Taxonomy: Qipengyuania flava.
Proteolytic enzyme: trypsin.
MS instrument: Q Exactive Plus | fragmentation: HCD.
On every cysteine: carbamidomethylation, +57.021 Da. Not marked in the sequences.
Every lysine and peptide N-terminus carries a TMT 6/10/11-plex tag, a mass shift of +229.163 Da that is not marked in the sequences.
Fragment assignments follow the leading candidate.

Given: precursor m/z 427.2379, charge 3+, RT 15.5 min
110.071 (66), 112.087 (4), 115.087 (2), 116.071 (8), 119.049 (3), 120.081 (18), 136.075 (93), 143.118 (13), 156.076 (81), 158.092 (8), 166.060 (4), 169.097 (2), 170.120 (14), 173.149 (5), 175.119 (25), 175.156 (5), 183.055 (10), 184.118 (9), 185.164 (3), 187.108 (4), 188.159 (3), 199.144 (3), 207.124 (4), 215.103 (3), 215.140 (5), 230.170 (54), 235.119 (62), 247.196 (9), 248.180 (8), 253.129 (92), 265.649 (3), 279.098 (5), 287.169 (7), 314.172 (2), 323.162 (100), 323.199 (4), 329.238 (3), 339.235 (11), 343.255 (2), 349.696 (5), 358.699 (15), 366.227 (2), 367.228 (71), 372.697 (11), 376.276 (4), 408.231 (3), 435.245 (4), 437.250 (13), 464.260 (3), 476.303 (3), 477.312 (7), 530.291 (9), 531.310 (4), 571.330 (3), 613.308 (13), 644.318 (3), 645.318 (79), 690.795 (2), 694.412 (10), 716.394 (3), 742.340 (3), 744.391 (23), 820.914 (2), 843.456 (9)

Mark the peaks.
110.071 immonium H
136.075 immonium Y
156.076 y1
169.097 internal AP
184.118 b1++
187.108 internal DV-CO
199.144 internal VV
215.103 internal DV
230.170 intact tag
235.119 y2-H2O
253.129 y2
265.649 b2++
279.098 internal YD
314.172 internal DVV
323.162 b3++
339.235 a1
367.228 b1
372.697 b4++
437.250 y4
530.291 b2
645.318 b3
716.394 a4
744.391 b4
843.456 b5

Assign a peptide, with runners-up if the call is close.
HYDVVLAPH (confidence 99%)

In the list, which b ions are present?
b1, b2, b3, b4 and b5.